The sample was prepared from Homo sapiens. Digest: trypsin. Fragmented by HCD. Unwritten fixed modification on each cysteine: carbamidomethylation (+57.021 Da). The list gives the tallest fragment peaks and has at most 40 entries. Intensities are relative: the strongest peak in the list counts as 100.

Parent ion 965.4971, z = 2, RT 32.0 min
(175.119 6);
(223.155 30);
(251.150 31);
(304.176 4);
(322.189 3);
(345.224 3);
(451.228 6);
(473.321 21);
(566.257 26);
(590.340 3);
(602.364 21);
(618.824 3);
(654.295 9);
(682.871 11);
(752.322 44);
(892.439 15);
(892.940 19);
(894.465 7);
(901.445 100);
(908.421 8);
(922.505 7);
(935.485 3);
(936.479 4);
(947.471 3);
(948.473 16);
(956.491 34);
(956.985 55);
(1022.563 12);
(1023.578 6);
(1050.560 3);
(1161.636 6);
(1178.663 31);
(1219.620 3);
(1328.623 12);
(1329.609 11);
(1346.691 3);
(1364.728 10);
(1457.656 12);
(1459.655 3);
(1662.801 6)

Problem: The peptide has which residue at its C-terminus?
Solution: K, lysine.

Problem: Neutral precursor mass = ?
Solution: Mass (neutral) 1928.980 Da, computed as (m/z − 1.00728) × 2.

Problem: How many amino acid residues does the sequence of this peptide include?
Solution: The peptide is 16 residues long.

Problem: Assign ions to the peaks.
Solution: 473.321 -> y4; 602.364 -> y5; 894.465 -> y7; 1022.563 -> y8; 1178.663 -> y9; 1364.728 -> y11; 682.871 -> y11^2; 251.150 -> b2; 322.189 -> b3; 451.228 -> b4; 566.257 -> b5; 752.322 -> b7; 908.421 -> b8; 1328.623 -> b11; 1457.656 -> b12; 892.439 -> b15^2; 1161.636 -> y9-NH3; 1662.801 -> y14-NH3; 304.176 -> b3-H2O; 223.155 -> a2; 956.491 -> precursor-H2O^2; 956.985 -> precursor-NH3^2; 892.940 -> b15^2 M+1

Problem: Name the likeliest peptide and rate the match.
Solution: HIAEDADRKYEEVARK [confident, 99%]

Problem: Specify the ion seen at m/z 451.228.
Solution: You are looking at b4 at m/z 451.228, which corresponds to the first 4 residues (HIAE), charge 1+.

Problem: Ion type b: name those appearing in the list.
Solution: b2, b3, b4, b5, b7, b8, b11, b12 and b15.

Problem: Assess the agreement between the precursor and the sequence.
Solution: By calculation the m/z is 965.4925, which means an error of +4.8 ppm.